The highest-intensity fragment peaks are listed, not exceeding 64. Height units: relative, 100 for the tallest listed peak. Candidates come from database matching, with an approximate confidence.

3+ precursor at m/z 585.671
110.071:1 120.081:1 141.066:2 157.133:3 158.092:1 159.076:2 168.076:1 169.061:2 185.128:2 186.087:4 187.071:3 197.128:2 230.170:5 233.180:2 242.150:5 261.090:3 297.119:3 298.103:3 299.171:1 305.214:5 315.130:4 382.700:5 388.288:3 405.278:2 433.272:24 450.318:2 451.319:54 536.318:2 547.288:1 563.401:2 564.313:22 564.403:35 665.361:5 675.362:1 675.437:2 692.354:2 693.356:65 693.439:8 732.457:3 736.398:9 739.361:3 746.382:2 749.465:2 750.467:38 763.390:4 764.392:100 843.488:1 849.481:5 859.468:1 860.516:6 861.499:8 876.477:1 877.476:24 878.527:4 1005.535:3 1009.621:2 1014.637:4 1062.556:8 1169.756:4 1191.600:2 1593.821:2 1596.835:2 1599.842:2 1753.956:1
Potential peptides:
1) [TMTpro]-QMEALQGELK[TMTpro] [99%]
Modified residues: a TMTpro tag on the N-terminus and a TMTpro tag on K10; Formula: C64[13C]14H133N15[15N]4O23S; Theoretical neutral mass: 1753.9894 Da; Explained intensity: 89%; Backbone bonds with an ion: 9 of 9; Protein: Early endosome antigen 1 (Eea1, A0A8I6AIN6); Residues: 1121-1130; Taxon: Rattus norvegicus; Precursor neutral mass: 1753.991 Da; Order taken from the database: none
Annotation:
b4: 764.39
b3: 693.36
y1: 451.32
y4: 750.47
y2: 564.40
b5: 877.48
b1: 433.27
b2: 564.31
a4: 736.40
b7: 1062.56
y5-NH3: 861.50
y3: 693.44
y5-H2O: 860.52
tag ion: 305.21
int(LQ): 242.15
a5: 849.48
a3: 665.36
y5: 878.53
int(QG): 186.09
int(QGE): 315.13
int(ME): 261.09
b6: 1005.54
int(AL-CO): 157.13
int(GE): 187.07
y4-H2O: 732.46
int(QGE-H2O): 297.12
int(GE-H2O): 169.06
b4-H2O: 746.38
a2: 536.32
int(AL): 185.13
b8: 1191.60
int(GE-CO): 159.08
y3-H2O: 675.44
a1: 405.28
b2-NH3: 547.29
int(LQG): 299.17
b5-H2O: 859.47
int(QG-CO): 158.09

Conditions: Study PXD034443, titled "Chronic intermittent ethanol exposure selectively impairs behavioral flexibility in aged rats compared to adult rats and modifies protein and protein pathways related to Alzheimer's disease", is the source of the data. The sample comes from Rattus norvegicus. Experimental condition: material: hippocampus; time: young adult (8 weeks old at start); tmt mix: ethanol gavage and water gavage rats; fraction: 24. Proteolytic enzyme: trypsin. Source instrument: Q Exactive HF.